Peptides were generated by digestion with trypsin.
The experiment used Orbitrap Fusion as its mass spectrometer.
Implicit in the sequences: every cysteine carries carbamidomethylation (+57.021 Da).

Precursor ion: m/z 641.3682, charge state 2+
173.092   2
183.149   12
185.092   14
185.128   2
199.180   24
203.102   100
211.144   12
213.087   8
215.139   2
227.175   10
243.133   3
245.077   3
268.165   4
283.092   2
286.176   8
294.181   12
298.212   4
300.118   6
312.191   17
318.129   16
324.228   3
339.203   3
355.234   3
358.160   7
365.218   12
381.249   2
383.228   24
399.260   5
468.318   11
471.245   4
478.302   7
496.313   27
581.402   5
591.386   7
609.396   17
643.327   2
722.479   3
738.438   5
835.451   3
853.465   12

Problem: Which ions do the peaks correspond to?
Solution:
int(TA) 173.092
int(IP-CO) 183.149
y2-H2O 185.092
int(AL) 185.128
a2 199.180
y2 203.102
int(IP) 211.144
int(DP) 213.087
int(LT) 215.139
b2 227.175
int(LE) 243.133
int(ED) 245.077
int(LTA-H2O) 268.165
int(LTA) 286.176
int(PLT-H2O) 294.181
int(ALL) 298.212
y3-H2O 300.118
int(PLT) 312.191
y3 318.129
b3 324.228
int(LED) 358.160
int(PLTA) 383.228
int(LTAL) 399.260
int(LLED) 471.245
int(PLTAL) 496.313
a6 581.402
b6-H2O 591.386
b6 609.396
b7 722.479

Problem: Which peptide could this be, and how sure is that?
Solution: LIPLTALLEDPS
Reliability: 99%